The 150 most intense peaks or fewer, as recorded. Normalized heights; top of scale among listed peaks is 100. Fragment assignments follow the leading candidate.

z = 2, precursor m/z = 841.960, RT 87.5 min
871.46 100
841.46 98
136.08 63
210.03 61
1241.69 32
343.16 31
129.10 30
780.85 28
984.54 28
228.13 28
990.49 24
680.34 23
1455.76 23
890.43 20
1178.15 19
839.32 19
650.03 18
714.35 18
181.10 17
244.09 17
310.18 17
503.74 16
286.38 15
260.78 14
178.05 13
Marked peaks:
871.46 → y7
984.54 → y8
1241.69 → y11
1455.76 → y13
228.13 → b2
343.16 → b3
Candidate: VQDVSGLLPNDLKER
Confidence: probable
Next best: none in contention
Modifications: none
Elemental formula: C72H123N21O25
Monoisotopic mass: 1681.8999 Da
Bonds covered: 5 of 14
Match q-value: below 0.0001
Species: Caenorhabditis elegans

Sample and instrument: Organism: Caenorhabditis elegans. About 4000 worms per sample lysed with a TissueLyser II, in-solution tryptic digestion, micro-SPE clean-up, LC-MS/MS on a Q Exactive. Sample details: material: whole worms; extract: tryptic digest of worm lysate. Protease for the digest: trypsin. The spectra were recorded on Q Exactive.